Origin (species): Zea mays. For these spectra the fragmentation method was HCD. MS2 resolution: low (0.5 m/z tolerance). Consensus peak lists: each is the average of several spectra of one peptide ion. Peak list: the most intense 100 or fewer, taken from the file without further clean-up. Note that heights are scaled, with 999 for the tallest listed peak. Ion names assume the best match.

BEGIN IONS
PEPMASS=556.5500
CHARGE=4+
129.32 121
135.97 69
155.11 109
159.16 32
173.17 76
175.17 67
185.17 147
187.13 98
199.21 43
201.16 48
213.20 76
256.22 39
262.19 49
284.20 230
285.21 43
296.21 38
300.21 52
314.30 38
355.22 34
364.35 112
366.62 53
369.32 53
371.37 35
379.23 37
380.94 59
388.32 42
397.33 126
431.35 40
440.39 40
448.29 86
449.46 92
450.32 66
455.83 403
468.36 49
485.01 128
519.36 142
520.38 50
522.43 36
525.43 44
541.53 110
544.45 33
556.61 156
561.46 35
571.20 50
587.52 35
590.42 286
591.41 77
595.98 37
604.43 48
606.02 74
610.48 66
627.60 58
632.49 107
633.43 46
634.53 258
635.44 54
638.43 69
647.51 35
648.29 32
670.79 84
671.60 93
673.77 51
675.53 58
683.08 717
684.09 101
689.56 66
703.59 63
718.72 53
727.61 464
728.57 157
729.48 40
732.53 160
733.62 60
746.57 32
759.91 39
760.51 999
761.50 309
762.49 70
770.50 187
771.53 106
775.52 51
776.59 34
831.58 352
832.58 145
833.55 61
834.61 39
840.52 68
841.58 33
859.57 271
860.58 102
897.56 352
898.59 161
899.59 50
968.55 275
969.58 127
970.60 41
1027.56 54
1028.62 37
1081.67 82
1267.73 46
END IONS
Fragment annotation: [(175.17, "y1"), (262.19, "y2"), (519.36, "y4"), (590.42, "y5"), (727.61, "y6"), (364.35, "y6²⁺"), (840.52, "y7"), (897.56, "y8"), (449.46, "y8²⁺"), (968.55, "y9"), (485.01, "y9²⁺"), (1081.67, "y10"), (541.53, "y10²⁺"), (606.02, "y11²⁺"), (1267.73, "y12"), (634.53, "y12²⁺"), (683.08, "y13²⁺"), (455.83, "y13³⁺"), (561.46, "b5"), (632.49, "b6"), (703.59, "b7"), (760.51, "b8"), (859.57, "b9"), (448.29, "y3 or b4"), (732.53, "y14²⁺ or a8"), (831.58, "a9 or y17²⁺"), (159.16, "immonium W"), (520.38, "y4+i"), (591.41, "y5+i"), (633.43, "b6+i"), (728.57, "y6+i"), (761.50, "b8+i"), (860.58, "b9+i"), (898.59, "y8+i"), (969.58, "y9+i")]
Suggested sequence: YRGALAAGVPGELAGLHAAWSR [near certain]
Calculated monoisotopic mass: 2222.1709 Da; Explained intensity: 62%